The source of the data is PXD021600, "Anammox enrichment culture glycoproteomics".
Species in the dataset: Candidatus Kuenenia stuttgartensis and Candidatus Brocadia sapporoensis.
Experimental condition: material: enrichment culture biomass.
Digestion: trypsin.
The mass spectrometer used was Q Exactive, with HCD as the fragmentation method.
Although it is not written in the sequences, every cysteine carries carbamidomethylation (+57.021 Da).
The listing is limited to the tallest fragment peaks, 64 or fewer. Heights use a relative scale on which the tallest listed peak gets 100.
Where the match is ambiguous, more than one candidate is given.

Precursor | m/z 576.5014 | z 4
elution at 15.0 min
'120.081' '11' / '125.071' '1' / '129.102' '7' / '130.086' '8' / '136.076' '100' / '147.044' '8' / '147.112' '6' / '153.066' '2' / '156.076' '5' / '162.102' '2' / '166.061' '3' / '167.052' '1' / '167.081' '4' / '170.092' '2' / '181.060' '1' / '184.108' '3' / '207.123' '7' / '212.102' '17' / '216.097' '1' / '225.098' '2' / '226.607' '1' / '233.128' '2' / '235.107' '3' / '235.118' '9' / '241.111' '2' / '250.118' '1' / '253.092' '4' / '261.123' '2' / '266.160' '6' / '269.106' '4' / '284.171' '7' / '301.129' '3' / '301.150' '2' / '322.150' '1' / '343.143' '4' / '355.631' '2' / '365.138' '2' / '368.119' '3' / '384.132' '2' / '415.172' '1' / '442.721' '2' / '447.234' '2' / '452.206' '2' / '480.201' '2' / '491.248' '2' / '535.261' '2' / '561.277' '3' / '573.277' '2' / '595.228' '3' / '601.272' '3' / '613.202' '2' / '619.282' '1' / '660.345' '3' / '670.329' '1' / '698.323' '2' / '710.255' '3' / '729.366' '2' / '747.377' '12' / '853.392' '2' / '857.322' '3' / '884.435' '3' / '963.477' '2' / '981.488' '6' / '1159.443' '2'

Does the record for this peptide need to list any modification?
No modification to report.

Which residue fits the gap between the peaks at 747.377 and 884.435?
The spacing comes out at 137.058. That corresponds to histidine (H), residue mass 137.059.

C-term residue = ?
That is lysine (K).

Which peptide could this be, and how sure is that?
YPNMHDDFSTNPHSVNYHK, 0.99

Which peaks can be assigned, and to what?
{"120.08": "immonium F", "129.10": "y1-H2O", "130.09": "y1-NH3", "136.08": "immonium Y", "147.11": "y1", "184.11": "int(PN-CO)", "207.12": "int(PH-CO)", "212.10": "int(PN)", "216.10": "int(TN)", "225.10": "int(HS)", "233.13": "a2", "235.11": "int(FS)", "235.12": "int(PH)", "241.11": "int(MH-CO)", "253.09": "int(HD)", "261.12": "b2", "266.16": "y2-H2O", "269.11": "int(MH)", "284.17": "y2", "301.13": "int(YH)", "301.15": "int(SVN)", "322.15": "int(PHS)", "343.14": "int(PNM)", "368.12": "int(HDD)", "384.13": "int(MHD)", "415.17": "int(NYH)", "442.72": "y7²⁺", "447.23": "y3", "480.20": "int(PNMH)", "491.25": "y8²⁺", "535.26": "int(PHSVN)", "561.28": "y4", "595.23": "int(PNMHD)", "660.35": "y5", "698.32": "int(PHSVNY)", "710.26": "int(PNMHDD)", "729.37": "y6-H2O", "747.38": "y6", "884.44": "y7", "963.48": "y8-H2O", "981.49": "y8"}